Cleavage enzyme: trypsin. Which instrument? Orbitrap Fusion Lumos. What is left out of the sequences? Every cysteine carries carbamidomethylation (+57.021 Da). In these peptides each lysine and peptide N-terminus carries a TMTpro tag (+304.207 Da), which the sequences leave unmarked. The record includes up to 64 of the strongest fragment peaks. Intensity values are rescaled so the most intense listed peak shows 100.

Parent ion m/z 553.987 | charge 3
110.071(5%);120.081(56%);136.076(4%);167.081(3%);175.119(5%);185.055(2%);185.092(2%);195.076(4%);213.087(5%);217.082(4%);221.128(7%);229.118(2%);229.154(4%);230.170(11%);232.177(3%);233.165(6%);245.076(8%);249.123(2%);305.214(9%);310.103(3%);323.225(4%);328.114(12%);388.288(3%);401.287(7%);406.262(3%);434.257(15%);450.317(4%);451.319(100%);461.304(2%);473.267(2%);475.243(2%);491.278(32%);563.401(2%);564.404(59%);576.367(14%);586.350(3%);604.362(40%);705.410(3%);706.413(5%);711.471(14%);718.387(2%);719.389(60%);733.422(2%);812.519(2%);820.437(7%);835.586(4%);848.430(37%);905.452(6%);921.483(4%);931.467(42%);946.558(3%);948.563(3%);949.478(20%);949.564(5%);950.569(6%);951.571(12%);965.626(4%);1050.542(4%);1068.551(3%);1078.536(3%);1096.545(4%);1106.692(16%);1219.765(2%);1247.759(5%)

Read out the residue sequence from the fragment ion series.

Precursor neutral mass is 1658.939 Da (m/z 553.987, charge state 3+).

Starting from water plus a proton (19.018), the y series reads from the C-terminus:
y1 451.319: +432.301 = K(+304.21)
y2 564.404: +113.085 = L/I
y3 711.471: +147.067 = F
y4 812.519: +101.048 = T
From the end of the y ladder to the whole peptide (MH+): 847.43 = a stretch that the mass alone does not identify

b ions, from the N-terminus, starting at a proton (1.007):
b1 434.257: +433.250 = E with the terminal +304.21
b2 491.278: +57.021 = G
b3 604.362: +113.084 = L/I
b4 719.389: +115.027 = D
b5 848.430: +129.041 = E
b6 949.478: +101.048 = T
b7 1096.545: +147.067 = F
End of the b ladder to MH+ - H2O: 545.39 = a gap that may be K(+304.21) + L/I (this step gives no order)

Peptide match EGIDETFIK; calc. mass 1658.938 Da. The masses do not tell L from I, so that choice is not read from the ladders.

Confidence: almost certain, 99%
What each peak is:
ion	m/z
imm. F	120.081
DE-CO internal	217.082
TF-CO internal	221.128
ID internal	229.118
DE internal	245.076
TF internal	249.123
intact tag	305.214
a1	406.262
b1	434.257
y1	451.319
b2-H2O	473.267
b2	491.278
y2	564.404
a3	576.367
b3-H2O	586.350
b3	604.362
y3	711.471
b4	719.389
y4	812.519
a5	820.437
b5	848.430
a6	921.483
b6-H2O	931.467
b6	949.478
a7	1068.551
b7-H2O	1078.536
b7	1096.545